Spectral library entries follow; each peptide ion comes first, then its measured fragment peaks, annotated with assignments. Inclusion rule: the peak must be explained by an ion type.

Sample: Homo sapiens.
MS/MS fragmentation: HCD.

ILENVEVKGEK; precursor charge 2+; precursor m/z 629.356
<pre>
102.06 (rel. 13) immonium E
129.10 (rel. 83) y1-18
130.09 (rel. 14) y1-17
147.11 (rel. 20) y1
199.18 (rel. 100) a2
227.18 (rel. 52) b2
258.14 (rel. 3) y2-18
333.17 (rel. 14) y3
343.16 (rel. 7) int ENV
356.22 (rel. 6) b3
357.18 (rel. 5) int LEN
461.27 (rel. 21) y4
470.27 (rel. 4) b4
507.27 (rel. 16) y9-18(2+)
560.34 (rel. 13) y5
572.81 (rel. 26) y10(2+)
671.37 (rel. 5) y6-18
689.38 (rel. 37) y6
788.45 (rel. 17) y7
885.46 (rel. 15) y8-17
902.49 (rel. 31) y8
1013.53 (rel. 5) y9-18
1014.52 (rel. 14) y9-17
1031.53 (rel. 69) y9
1144.61 (rel. 15) y10
</pre>
Conf.: high

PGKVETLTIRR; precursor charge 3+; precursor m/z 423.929
<pre>
112.09 (rel. 1) immonium R-17
127.09 (rel. 4) a2
155.08 (rel. 6) b2
175.12 (rel. 17) y1
186.12 (rel. 12) int GK
201.12 (rel. 2) int VE-28
229.12 (rel. 3) int VE
273.18 (rel. 1) y4(2+)
283.18 (rel. 4) b3
285.19 (rel. 2) int GKV
331.22 (rel. 2) y2
364.24 (rel. 2) b4-18
372.57 (rel. 4) y9(3+)
380.25 (rel. 11) y6(2+)
382.25 (rel. 3) b4
391.58 (rel. 5) y10(3+)
417.92 (rel. 2) precursor-18(3+)
418.26 (rel. 4) precursor-17(3+)
427.28 (rel. 1) y3-17
435.76 (rel. 3) y7-18(2+)
444.31 (rel. 2) y3
444.77 (rel. 15) y7(2+)
494.30 (rel. 41) y8(2+)
511.29 (rel. 2) b5
528.33 (rel. 6) y4-17
545.36 (rel. 3) y4
549.34 (rel. 1) y9-18(2+)
549.84 (rel. 2) y9-17(2+)
558.35 (rel. 25) y9(2+)
577.86 (rel. 3) y10-18(2+)
578.35 (rel. 7) y10-17(2+)
586.86 (rel. 100) y10(2+)
641.41 (rel. 2) y5-17
658.44 (rel. 1) y5
742.46 (rel. 4) y6-17
759.49 (rel. 3) y6
871.51 (rel. 3) y7-17
888.53 (rel. 2) y7
970.58 (rel. 2) y8-17
</pre>
Conf.: high